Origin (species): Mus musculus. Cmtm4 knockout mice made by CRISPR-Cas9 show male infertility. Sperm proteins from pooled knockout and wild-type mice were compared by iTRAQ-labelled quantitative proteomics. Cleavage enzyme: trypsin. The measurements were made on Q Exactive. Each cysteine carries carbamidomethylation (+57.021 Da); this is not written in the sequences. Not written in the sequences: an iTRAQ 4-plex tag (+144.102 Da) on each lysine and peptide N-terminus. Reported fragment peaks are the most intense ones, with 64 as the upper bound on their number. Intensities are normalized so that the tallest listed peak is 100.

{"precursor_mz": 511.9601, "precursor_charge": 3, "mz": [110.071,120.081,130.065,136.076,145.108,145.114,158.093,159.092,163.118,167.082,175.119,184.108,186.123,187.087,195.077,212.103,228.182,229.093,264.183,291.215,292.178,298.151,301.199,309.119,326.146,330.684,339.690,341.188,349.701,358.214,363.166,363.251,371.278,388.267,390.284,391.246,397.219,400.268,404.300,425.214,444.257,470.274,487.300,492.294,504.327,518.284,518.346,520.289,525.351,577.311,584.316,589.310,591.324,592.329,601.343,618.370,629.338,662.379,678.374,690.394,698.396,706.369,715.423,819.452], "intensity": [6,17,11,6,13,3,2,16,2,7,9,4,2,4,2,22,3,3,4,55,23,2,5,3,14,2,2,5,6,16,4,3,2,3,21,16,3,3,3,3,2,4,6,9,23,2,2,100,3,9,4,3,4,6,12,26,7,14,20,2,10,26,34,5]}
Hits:
  FVEWIPNNVK (secure, 99%)
Modifications: only the fixed ones; Chemical formula: C68[13C]6H112N16[15N]2O17; Monoisotopic mass: 1532.8595 Da; Precursor error: -0.7 ppm; Matched intensity: 76%; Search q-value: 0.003; Neutral mass: 1532.858 Da; Termini: one end was not made by the enzyme; Residues whose order the peaks leave open: none
Ion assignments: Imm-F at 120.081, whole tag at 145.108, Imm-W at 159.092, internal PN-CO at 184.108, internal PN at 212.103, internal NN at 229.093, a1 at 264.183, y1 at 291.215, b1 at 292.178, internal PNN at 326.146, y5-NH3++ at 349.701, y5++ at 358.214, a2 at 363.251, y2 at 390.284, b2 at 391.246, internal PNNV at 425.214, y3-NH3 at 487.300, a3 at 492.294, y3 at 504.327, b3 at 520.289, y4-NH3 at 601.343, y4 at 618.370, a4 at 678.374, y5-NH3 at 698.396, b4 at 706.369, y5 at 715.423, b5 at 819.452